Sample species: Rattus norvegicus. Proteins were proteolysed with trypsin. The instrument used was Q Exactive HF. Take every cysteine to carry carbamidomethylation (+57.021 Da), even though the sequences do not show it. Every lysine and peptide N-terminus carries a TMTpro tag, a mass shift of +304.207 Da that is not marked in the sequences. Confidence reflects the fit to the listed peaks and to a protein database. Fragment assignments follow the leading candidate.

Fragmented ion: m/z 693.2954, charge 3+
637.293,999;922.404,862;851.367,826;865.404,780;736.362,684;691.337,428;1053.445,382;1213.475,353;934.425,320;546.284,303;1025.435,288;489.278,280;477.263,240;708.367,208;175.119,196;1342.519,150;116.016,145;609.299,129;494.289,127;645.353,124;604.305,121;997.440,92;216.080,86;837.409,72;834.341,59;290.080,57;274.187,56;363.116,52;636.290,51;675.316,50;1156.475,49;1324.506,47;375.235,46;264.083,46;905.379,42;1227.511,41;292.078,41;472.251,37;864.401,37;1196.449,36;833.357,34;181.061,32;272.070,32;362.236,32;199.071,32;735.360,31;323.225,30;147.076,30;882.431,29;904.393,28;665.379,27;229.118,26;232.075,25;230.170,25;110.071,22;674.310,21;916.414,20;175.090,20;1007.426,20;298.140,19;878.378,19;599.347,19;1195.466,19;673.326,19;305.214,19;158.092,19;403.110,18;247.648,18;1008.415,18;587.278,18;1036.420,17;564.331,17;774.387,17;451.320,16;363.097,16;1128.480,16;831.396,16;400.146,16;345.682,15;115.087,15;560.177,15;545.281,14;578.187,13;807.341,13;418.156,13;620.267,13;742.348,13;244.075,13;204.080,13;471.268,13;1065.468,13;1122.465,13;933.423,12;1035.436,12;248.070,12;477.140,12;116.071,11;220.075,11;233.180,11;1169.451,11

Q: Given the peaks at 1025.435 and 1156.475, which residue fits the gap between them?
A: The observed gap, 131.040, agrees with the residue mass of methionine (M), 131.040.

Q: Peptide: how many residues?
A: 15 residues.

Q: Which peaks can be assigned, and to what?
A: 175.119 (y1), 274.187 (y2), 375.235 (y3), 489.278 (y4), 604.305 (y5), 691.337 (y6), 851.367 (y7), 922.404 (y8), 1053.445 (y9), 1213.475 (y10), 1342.519 (y11), 362.236 (b1), 477.263 (b2), 637.293 (b3), 736.362 (b4), 865.404 (b5), 1025.435 (b6), 1156.475 (b7), 1227.511 (b8), 158.092 (y1-NH3), 471.268 (y4-H2O), 472.251 (y4-NH3), 587.278 (y5-NH3), 673.326 (y6-H2O), 674.310 (y6-NH3), 833.357 (y7-H2O), 834.341 (y7-NH3), 904.393 (y8-H2O), 905.379 (y8-NH3), 1035.436 (y9-H2O), 1036.420 (y9-NH3), 1195.466 (y10-H2O), 1196.449 (y10-NH3), 1324.506 (y11-H2O), 1007.426 (b6-H2O), 609.299 (a3), 708.367 (a4), 837.409 (a5), 997.440 (a6), 1128.480 (a7), 204.080 (internal-AC-CO), 220.075 (internal-CS-CO), 229.118 (internal-VE), 232.075 (internal-AC), 248.070 (internal-CS), 264.083 (internal-CM-CO), 272.070 (internal-EC-H2O), 290.080 (internal-EC), 292.078 (internal-CM), 363.097 (internal-CSD), 363.116 (internal-CMA), 418.156 (internal-SDNT), 477.140 (internal-CSDN), 305.214 (tag ion)

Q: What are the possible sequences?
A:
* GDCVECMACSDNTVR	99%

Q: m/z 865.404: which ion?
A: Peak at m/z 865.404, assigned b5: the first 5 residues (GDCVE), charge 1+.

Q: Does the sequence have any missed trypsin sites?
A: No missed cleavages.

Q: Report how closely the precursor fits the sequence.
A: The deviation from the calculated m/z of 693.2959 is -0.7 ppm.